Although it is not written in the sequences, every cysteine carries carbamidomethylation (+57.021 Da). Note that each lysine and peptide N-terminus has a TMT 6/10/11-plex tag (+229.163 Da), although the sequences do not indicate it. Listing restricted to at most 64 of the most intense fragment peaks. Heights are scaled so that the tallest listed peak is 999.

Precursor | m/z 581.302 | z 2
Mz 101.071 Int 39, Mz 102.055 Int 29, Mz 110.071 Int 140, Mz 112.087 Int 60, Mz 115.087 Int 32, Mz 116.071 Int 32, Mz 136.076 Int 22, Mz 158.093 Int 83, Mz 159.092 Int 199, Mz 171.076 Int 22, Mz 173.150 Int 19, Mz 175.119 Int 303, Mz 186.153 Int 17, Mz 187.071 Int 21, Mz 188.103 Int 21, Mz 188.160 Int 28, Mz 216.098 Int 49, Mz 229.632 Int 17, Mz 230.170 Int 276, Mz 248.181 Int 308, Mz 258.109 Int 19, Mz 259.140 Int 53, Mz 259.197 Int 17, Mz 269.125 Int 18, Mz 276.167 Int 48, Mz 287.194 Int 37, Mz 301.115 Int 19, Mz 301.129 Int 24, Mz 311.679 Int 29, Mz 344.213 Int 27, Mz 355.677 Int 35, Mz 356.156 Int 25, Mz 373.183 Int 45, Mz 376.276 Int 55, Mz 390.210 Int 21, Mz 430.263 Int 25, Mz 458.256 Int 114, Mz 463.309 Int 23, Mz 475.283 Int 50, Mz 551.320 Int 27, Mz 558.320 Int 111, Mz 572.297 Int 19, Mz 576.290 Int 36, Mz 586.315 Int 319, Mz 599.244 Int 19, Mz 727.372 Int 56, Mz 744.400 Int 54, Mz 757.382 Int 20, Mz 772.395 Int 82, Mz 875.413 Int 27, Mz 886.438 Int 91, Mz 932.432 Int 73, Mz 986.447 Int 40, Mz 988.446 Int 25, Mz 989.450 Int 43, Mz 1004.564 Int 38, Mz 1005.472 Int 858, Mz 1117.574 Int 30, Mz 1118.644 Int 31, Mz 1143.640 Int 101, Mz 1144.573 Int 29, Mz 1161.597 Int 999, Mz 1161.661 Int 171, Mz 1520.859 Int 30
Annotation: 101.071 imm(Q), 112.087 imm(R-NH3), 158.093 y1-NH3, 159.092 imm(W), 175.119 y1, 230.170 whole tag, 259.140 y2-NH3, 259.197 a1, 276.167 y2, 287.194 b1, 344.213 b2, 373.183 y3-NH3, 390.210 y3, 430.263 a3, 458.256 b3, 558.320 a4, 572.297 p-H2O²⁺, 576.290 y4, 586.315 b4, 744.400 a5, 772.395 b5, 875.413 y7, 886.438 b6, 1161.597 p
Top hit: GGNQWNTR
Chance of being right: 99%
Mods: only the fixed ones
Chemical formula: C46[13C]4H77N16[15N]O15
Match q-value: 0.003
Protein's organism: Homo sapiens
Measured neutral mass: 1160.589 Da
Order taken from the database: none

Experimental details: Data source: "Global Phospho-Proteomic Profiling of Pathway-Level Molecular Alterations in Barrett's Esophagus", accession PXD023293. Organism: Homo sapiens. The proteins were cleaved with trypsin. Tandem mass spectra were obtained on Q Exactive HF-X. Fragment m/z values are singly charged equivalents where a charge could be assigned, and as recorded otherwise.